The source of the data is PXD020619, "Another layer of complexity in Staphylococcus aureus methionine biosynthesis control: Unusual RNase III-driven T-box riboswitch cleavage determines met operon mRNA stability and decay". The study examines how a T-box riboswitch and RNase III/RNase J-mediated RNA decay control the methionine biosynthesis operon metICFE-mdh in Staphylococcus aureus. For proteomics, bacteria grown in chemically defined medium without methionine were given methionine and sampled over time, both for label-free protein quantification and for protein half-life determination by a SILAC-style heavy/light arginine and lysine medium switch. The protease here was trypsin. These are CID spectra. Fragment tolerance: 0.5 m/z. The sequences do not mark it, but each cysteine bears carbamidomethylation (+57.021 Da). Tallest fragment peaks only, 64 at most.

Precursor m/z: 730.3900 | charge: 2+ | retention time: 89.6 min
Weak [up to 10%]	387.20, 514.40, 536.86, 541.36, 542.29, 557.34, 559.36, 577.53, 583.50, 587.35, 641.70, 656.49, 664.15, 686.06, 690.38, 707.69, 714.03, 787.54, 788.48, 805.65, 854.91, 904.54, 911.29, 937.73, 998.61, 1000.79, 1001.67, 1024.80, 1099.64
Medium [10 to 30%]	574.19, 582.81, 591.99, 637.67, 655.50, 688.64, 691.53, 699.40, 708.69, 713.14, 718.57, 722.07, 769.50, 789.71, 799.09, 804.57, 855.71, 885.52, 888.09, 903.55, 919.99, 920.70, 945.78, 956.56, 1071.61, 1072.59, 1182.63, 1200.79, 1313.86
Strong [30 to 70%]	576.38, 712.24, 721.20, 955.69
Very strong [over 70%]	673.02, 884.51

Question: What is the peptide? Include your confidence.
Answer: DAVRDVLDNTTLK 0.99

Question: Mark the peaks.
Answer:
576.38,y5
691.53,y6 +D
804.57,y7 +L
903.55,y8 +V
637.67,y11(2+) +VRD
673.02,y12(2+) +A
557.34,b5
769.50,b7 +VL
884.51,b8 +D
998.61,b9 +N
1099.64,b10 +T
1200.79,b11 +T
1313.86,b12 +L
559.36,y5-NH3
1182.63,b11-H2O
1071.61,a10
721.20,precursor-H2O(2+)
577.53,y5 isotope
904.54,y8 isotope